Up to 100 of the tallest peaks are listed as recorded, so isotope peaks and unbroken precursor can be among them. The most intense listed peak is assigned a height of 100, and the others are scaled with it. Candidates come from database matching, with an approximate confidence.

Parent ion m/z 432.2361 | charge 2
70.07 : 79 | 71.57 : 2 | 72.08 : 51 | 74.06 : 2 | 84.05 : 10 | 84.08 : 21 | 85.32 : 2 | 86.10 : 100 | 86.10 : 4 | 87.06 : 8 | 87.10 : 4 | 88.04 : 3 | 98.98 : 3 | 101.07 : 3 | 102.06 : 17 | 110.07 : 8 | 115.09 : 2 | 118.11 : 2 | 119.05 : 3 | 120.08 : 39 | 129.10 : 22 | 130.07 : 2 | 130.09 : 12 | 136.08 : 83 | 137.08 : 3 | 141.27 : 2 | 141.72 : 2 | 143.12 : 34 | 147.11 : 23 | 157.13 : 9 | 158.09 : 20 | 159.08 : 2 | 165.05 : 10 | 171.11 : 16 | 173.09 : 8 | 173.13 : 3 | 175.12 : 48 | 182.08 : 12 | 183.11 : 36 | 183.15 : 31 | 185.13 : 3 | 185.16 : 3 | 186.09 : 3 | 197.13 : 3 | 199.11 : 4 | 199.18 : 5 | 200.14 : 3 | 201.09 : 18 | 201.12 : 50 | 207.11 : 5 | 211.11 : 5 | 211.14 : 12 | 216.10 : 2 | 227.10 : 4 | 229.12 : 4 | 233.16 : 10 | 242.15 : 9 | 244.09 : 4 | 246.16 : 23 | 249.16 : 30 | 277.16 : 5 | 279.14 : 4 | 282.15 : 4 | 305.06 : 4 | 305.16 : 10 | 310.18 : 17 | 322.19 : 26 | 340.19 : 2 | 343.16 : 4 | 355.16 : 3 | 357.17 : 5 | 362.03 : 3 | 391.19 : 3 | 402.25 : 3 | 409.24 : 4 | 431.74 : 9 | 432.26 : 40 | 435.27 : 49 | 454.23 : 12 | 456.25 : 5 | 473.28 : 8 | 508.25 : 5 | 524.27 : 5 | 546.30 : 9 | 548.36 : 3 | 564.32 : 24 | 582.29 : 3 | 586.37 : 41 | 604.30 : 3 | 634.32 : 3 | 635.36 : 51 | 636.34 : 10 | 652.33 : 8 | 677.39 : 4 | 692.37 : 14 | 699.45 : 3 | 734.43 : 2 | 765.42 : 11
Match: EVAELFR [firm]
Chemical formula: C39H62N10O12
Calculated mass: 862.4549 Da
Precursor mass error: +3.2 ppm
Matched intensity: 39%
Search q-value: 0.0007
Protein match: GPI ethanolamine phosphate transferase 1 (SMACR_01837, A0A8S9A8C9)
Position in protein: 258-264
Observed mass: 862.458 Da
Assigned peaks:
m/z 86.10: imm(L/I)
m/z 635.36: y(5)
m/z 72.08: imm(V)
m/z 201.12: a(2)
m/z 435.27: y(3)
m/z 175.12: y(1)
m/z 120.08: imm(F)
m/z 322.19: y(2)
m/z 564.32: y(4)
m/z 158.09: y(1)-NH3
m/z 102.06: a(1)
m/z 305.16: y(2)-NH3
m/z 84.05: imm(E-H2O)
m/z 546.30: y(4)-H2O
m/z 524.27: b(5)-H2O
m/z 211.11: b(2)-H2O
m/z 229.12: b(2)
m/z 87.10: imm(L/I) iso1
m/z 282.15: b(3)-H2O
m/z 734.43: y(6)

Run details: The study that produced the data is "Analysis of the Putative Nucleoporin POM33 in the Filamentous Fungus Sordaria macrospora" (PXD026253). Sample species: Sordaria macrospora. The sample: material: mycelium; medium: biomalt maize medium (BMM), liquid; time: 3 days growth; extract: anti-TagRFP-T pulldown, in-gel tryptic digest. Peptides were produced with trypsin as the protease. Instrument = Q Exactive HF. The peak lists were processed by MaxQuant, which moves fragments of known charge to their 1+ m/z.